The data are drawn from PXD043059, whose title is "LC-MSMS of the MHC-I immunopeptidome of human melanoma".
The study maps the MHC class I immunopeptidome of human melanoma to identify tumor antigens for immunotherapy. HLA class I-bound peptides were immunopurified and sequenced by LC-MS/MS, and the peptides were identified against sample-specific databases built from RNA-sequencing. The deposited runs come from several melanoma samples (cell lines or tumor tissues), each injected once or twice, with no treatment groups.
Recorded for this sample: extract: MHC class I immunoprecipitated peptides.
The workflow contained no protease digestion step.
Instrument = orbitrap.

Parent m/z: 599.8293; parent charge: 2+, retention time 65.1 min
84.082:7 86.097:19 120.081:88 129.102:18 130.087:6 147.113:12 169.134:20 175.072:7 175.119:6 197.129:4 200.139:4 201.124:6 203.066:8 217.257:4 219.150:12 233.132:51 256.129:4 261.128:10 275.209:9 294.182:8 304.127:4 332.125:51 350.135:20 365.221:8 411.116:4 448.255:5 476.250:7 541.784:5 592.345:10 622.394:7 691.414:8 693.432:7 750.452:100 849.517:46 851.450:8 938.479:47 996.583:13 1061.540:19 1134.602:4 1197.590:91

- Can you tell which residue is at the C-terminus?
  That is lysine (K).

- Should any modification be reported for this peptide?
  Negative.

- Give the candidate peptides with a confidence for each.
  DSFVGASFLKK
How sure: confident

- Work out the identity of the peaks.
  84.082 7 Imm-K-NH3
86.097 19 Imm-L/I
120.081 88 Imm-F
129.102 18 y(1)-H2O
130.087 6 y(1)-NH3
147.113 12 y(1)
169.134 20 unknown
175.072 7 a(2)
175.119 6 unknown
197.129 4 unknown
200.139 4 unknown
201.124 6 unknown
203.066 8 b(2)
217.257 4 unknown
219.150 12 unknown
233.132 51 unknown
256.129 4 unknown
261.128 10 unknown
275.209 9 y(2)
294.182 8 unknown
304.127 4 unknown
332.125 51 b(3)-H2O
350.135 20 b(3)
365.221 8 unknown
411.116 4 unknown
448.255 5 unknown
476.250 7 unknown
541.784 5 unknown
592.345 10 unknown
622.394 7 y(5)
691.414 8 unknown
693.432 7 y(6)
750.452 100 y(7)
849.517 46 y(8)
851.450 8 unknown
938.479 47 unknown
996.583 13 y(9)
1061.540 19 unknown
1134.602 4 unknown
1197.590 91 unknown

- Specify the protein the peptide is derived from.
  Protein GREB1 (GREB1, Q4ZG55), residues 1880 to 1890.

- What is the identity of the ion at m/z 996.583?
  m/z 996.583 represents y(9), namely the last 9 residues (FVGASFLKK), charge 1+.

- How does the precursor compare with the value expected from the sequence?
  The theoretical value, m/z 599.8270, yields a relative error of +3.9 ppm.